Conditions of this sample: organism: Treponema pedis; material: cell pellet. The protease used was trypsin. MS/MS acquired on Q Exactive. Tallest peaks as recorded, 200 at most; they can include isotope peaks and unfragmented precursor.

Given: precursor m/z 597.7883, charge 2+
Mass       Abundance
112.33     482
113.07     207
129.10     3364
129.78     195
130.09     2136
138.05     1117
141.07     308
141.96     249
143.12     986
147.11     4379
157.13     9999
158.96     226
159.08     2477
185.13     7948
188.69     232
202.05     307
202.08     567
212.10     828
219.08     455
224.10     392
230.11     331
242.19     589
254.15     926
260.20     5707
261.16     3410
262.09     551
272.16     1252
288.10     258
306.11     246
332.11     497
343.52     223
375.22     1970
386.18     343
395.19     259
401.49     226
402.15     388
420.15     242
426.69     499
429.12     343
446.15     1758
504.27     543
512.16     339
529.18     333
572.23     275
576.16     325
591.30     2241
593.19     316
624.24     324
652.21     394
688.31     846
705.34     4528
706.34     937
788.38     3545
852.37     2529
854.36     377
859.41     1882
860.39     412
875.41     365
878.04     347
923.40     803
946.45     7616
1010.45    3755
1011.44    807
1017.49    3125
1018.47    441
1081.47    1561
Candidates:
* IASAM[Oxidation]NSEDLK: 99%
PTMs: oxidation on M5
Mass error: +1.9 ppm
Share of listed intensity explained: 78%
Cleavages seen: 10 of 10
Measured neutral mass: 1193.562 Da
Marked peaks: 129.10 -> y1-H2O+ | 130.09 -> y1-NH3+ | 141.07 -> internal AS-H2O | 147.11 -> y1+ | 157.13 -> a2+ | 159.08 -> internal AS | 185.13 -> b2+ | 202.08 -> internal NS | 212.10 -> internal ASA-H2O | 219.08 -> internal AM[Oxidation] | 230.11 -> internal ASA | 242.19 -> y2-H2O+ | 254.15 -> b3-H2O+ | 260.20 -> y2+ | 262.09 -> internal M[Oxidation]N | 272.16 -> b3+ | 288.10 -> internal SAM[Oxidation]-H2O | 306.11 -> internal SAM[Oxidation] | 332.11 -> internal SED | 375.22 -> y3+ | 426.69 -> y7++ | 446.15 -> internal NSED | 504.27 -> y4+ | 591.30 -> y5+ | 688.31 -> y6-NH3+ | 705.34 -> y6+ | 788.38 -> y7-CH4SO+ | 852.37 -> y7+ | 923.40 -> y8+ | 946.45 -> y9-CH4SO+ | 1010.45 -> y9+ | 1081.47 -> y10+